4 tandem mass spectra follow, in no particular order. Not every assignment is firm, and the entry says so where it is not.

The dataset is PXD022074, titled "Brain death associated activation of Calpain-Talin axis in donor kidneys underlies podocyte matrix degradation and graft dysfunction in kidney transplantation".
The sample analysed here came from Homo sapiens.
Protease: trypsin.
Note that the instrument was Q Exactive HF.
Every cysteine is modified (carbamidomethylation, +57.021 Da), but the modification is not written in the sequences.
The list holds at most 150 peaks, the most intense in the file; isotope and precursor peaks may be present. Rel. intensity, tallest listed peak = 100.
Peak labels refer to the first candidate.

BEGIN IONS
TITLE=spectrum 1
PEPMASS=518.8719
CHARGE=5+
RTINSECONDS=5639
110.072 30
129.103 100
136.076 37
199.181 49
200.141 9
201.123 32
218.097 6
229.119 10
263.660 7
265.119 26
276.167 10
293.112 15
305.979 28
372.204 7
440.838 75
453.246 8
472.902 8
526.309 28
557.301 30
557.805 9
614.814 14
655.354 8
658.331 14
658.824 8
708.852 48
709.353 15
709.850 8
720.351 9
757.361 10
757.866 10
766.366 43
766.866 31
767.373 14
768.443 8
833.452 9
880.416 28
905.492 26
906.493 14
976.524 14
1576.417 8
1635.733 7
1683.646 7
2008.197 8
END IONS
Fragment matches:
- y2, 276.17
- y4, 526.31
- y4++, 263.66
- y5, 655.35
- y6, 768.44
- y7, 905.49
- y7++, 453.25
- y8, 976.52
- y9++, 557.30
- y10++, 614.81
- y11++, 658.33
- y12++, 708.85
- y12+++, 472.90
- y13++, 766.37
- y15++, 880.42
- y13-H2O++, 757.36
- y13-NH3++, 757.87
- a2, 199.18
- int AK, 200.14
- int ID-CO, 201.12
- int ID, 229.12
- int YE-CO, 265.12
- int YE, 293.11
- imm. H, 110.07
- imm. Y, 136.08
- y9++ isotope, 557.81
- y12++ isotope, 709.35
- y12++ 2nd isotope, 709.85
- y13++ isotope, 766.87
- y13++ 2nd isotope, 767.37
- y7 isotope, 906.49
Likeliest peptide: ILAKYEIDLDTSDHAHLEHITR
P(correct): 99%
Mods: none | Molecular formula: C114H180N32O37 | Error: +1.7 ppm | Share of listed intensity explained: 69% | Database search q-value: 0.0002 | Source protein: ATP-dependent 6-phosphofructokinase, muscle type (PFKM, P08237) | Location: 751-772 | Taxon: Homo sapiens | Order not fixed by the main ion series: I1-I7, D8-L9, H19-I20, T21-R22

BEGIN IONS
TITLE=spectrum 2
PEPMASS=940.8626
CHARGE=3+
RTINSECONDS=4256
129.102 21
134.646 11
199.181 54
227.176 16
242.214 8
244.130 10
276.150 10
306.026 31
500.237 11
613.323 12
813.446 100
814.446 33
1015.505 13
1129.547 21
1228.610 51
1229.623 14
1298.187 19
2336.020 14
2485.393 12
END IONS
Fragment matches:
- y7, 813.45
- y9, 1015.51
- y10, 1129.55
- y11, 1228.61
- b2, 227.18
- b6, 613.32
- a2, 199.18
- int DK, 244.13
- y7 isotope, 814.45
- y11 isotope, 1229.62
Likeliest peptide: ILADEALKLGILDKVVNSDPVEEAIR
P(correct): 60%

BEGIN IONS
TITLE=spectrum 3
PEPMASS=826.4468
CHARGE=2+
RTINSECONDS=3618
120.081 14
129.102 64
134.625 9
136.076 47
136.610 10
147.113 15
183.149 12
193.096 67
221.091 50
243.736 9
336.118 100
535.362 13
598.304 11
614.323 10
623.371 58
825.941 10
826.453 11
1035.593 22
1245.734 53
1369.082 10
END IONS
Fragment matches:
- y1, 147.11
- y4, 535.36
- y8, 1035.59
- y10, 1245.73
- y10++, 623.37
- b2, 221.09
- b3, 336.12
- y1-H2O, 129.10
- a2, 193.10
- int PLCNL, 598.30
- imm. F, 120.08
- imm. Y, 136.08
Likeliest peptide: GYDAPLCNLLLFKK
P(correct): 90%
Mods: only the fixed ones | Molecular formula: C77H122N18O20S | Error: -0.8 ppm | Share of listed intensity explained: 86% | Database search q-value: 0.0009 | Source protein: Long-chain-fatty-acid--CoA ligase 4 (ACSL4, O60488) | Location: 414-427 | Taxon: Homo sapiens | Order not fixed by the main ion series: G1-Y2, P5-L6, C7-L10, L11-K13

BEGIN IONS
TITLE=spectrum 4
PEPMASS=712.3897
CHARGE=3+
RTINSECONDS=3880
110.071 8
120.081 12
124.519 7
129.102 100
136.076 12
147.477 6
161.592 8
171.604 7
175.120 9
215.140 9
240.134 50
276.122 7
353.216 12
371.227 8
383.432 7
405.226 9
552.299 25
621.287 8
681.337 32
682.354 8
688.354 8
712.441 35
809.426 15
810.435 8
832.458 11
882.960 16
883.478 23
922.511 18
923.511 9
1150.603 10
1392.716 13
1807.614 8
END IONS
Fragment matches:
- y1, 175.12
- y3, 405.23
- y4, 552.30
- y5, 681.34
- y6, 809.43
- y7, 922.51
- y9, 1150.60
- y11, 1392.72
- y14++, 832.46
- y15++, 882.96
- b3, 371.23
- y11-NH3++, 688.35
- b2-H2O, 240.13
- b3-H2O, 353.22
- int LT, 215.14
- imm. F, 120.08
- y6 isotope, 810.44
- y7 isotope, 923.51
Likeliest peptide: EKLTGTIQNDILKEFMVR
P(correct): 99%
Mods: none | Molecular formula: C94H159N25O29S | Error: +0.8 ppm | Share of listed intensity explained: 53% | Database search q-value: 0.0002 | Source protein: Methylmalonyl-CoA mutase, mitochondrial (MMUT, P22033) | Location: 211-228 | Taxon: Homo sapiens | Order not fixed by the main ion series: E1-L3, G5-I7, Q8-N9, D10-I11, M16-V17